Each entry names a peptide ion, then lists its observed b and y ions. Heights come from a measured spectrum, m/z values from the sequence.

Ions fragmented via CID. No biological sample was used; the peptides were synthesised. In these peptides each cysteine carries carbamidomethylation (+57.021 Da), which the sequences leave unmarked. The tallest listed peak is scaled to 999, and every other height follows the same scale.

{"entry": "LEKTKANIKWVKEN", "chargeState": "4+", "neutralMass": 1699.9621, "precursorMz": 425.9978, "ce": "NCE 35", "ions": {"133.061": [28, "y1"],"243.134": [141, "b2"],"245.137": [28, "y4++"],"262.103": [14, "y2"],"300.689": [28, "b5++"],"336.208": [28, "b6++"],"338.177": [127, "y5++"],"342.882": [84, "b9+++"],"344.194": [28, "y8+++"],"367.873": [42, "y9+++"],"371.229": [56, "b3"],"390.198": [141, "y3"],"393.229": [141, "b7++"],"402.224": [84, "y6++"],"404.908": [225, "b10+++"],"410.572": [183, "y10+++"],"437.931": [113, "b11+++"],"444.254": [113, "y11+++"],"449.771": [70, "b8++"],"458.766": [56, "y7++"],"472.277": [70, "b4"],"486.952": [999, "y12+++"],"489.267": [169, "y4"],"513.819": [211, "b9++"],"515.788": [113, "y8++"],"523.643": [113, "b13+++"],"529.967": [859, "y13+++"],"551.306": [127, "y9++"],"600.372": [42, "b5"],"606.859": [42, "b10++"],"615.354": [28, "y10++"],"656.393": [84, "b11++"],"665.878": [70, "y11++"],"671.409": [14, "b6"],"675.346": [183, "y5"],"720.440": [42, "b12++"],"785.452": [28, "b7"],"898.536": [28, "b8"]}}

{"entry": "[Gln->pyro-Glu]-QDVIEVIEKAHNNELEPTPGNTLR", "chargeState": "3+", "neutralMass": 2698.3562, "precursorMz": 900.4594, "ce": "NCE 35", "ions": {"326.135": [10, "b3"],"329.188": [10, "y6++"],"428.238": [30, "y8++"],"439.219": [130, "b4"],"560.315": [10, "y5"],"568.261": [210, "b5"],"623.327": [30, "b11++"],"657.368": [180, "y6"],"667.330": [200, "b6"],"670.844": [10, "y12++"],"680.349": [50, "b12++"],"737.370": [50, "b13++"],"758.416": [30, "y7"],"780.414": [90, "b7"],"796.395": [50, "y14++"],"801.892": [80, "b14++"],"831.913": [60, "y15++"],"855.468": [999, "y8"],"858.434": [100, "b15++"],"909.456": [30, "b8"],"922.955": [250, "b16++"],"960.482": [140, "y17++"],"971.481": [10, "b17++"],"984.511": [210, "y9"],"1017.024": [250, "y18++"],"1022.005": [20, "b18++"],"1037.551": [20, "b9"],"1066.558": [220, "y19++"],"1097.595": [140, "y10"],"1099.042": [80, "b20++"],"1108.589": [40, "b10"],"1131.080": [120, "y20++"],"1187.622": [10, "y21++"],"1226.638": [30, "y11"],"1245.647": [40, "b11"],"1263.130": [10, "b23++"],"1340.680": [30, "y12"],"1359.690": [20, "b12"],"1454.723": [30, "y13"],"1844.902": [10, "b16"]}}

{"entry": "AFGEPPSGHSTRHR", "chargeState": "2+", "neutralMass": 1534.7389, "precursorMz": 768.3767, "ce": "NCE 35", "ions": {"276.134": [10, "b3"],"312.178": [30, "y2"],"469.239": [10, "y8++"],"517.766": [20, "y9++"],"566.292": [999, "y10++"],"656.359": [10, "y5"],"659.324": [30, "y12++"],"732.858": [10, "y13++"],"743.336": [10, "b8"],"880.395": [20, "b9"],"1034.524": [10, "y9"],"1224.576": [40, "b12"],"1361.635": [120, "b13"]}}

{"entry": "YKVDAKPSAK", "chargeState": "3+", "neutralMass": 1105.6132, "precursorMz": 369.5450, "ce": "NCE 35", "ions": {"147.113": [20, "y1"],"201.621": [40, "y4++"],"292.166": [120, "b2"],"301.187": [999, "y6++"],"305.182": [20, "y3"],"353.200": [90, "b6++"],"358.701": [50, "y7++"],"391.234": [20, "b3"],"401.727": [10, "b7++"],"402.235": [380, "y4"],"408.235": [150, "y8++"],"472.282": [50, "y9++"],"480.761": [40, "b9++"],"506.261": [460, "b4"],"577.298": [40, "b5"]}}

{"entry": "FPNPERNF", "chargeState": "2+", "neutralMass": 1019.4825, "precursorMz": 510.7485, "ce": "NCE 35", "ions": {"166.086": [20, "y1"],"245.128": [250, "b2"],"280.129": [10, "y2"],"331.666": [70, "y5++"],"359.171": [180, "b3"],"371.188": [150, "b6++"],"388.688": [220, "y6++"],"428.209": [130, "b7++"],"436.230": [100, "y3"],"437.214": [999, "y7++"],"565.273": [40, "y4"],"585.267": [20, "b5"],"662.326": [759, "y5"],"741.368": [70, "b6"],"776.369": [440, "y6"],"855.411": [10, "b7"],"873.421": [50, "y7"]}}